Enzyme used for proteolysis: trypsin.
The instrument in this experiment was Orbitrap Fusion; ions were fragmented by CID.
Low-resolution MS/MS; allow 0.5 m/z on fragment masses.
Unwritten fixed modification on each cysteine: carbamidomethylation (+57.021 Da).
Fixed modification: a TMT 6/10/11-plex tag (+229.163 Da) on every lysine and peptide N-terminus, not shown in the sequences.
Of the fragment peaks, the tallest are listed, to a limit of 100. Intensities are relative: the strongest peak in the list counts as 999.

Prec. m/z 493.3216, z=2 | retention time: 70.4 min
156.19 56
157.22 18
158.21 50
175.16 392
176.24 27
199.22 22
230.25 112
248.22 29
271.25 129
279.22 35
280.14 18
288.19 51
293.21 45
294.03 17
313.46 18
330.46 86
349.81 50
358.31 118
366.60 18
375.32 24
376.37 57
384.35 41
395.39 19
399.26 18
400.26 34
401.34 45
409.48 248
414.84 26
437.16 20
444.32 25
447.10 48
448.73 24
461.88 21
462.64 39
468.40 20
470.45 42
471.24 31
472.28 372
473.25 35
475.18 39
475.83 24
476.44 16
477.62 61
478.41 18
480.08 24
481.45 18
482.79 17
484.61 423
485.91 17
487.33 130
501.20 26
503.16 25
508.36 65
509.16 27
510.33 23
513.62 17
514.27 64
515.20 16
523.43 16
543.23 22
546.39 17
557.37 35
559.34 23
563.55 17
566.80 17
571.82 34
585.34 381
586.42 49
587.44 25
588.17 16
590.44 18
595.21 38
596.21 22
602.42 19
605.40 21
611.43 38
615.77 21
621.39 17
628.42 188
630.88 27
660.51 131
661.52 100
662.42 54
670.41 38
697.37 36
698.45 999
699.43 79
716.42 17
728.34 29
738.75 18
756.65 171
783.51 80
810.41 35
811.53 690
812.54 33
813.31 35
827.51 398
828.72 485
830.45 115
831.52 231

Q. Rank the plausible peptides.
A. QGVALLR
Est. probability: 99%
Also possible: nothing close

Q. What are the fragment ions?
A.
175.16: y1
271.25: y2-NH3
288.19: y2
358.31: b1
401.34: y3
472.28: y4
473.25: y4 M+1
484.61: prec-H2O^2+
514.27: b3
515.20: b3 M+1
557.37: a4
585.34: b4
586.42: b4 M+1
611.43: y6-NH3
628.42: y6
698.45: b5
699.43: b5 M+1
783.51: a6
811.53: b6
812.54: b6 M+1

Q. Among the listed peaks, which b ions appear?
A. b1, b3, b4, b5 and b6.

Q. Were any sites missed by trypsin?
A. Zero missed sites.

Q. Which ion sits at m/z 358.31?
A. Ion: b1. m/z: 358.31. Corresponds to the first residue (Q), charge 1+.

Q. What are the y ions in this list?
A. y1, y2, y3, y4 and y6.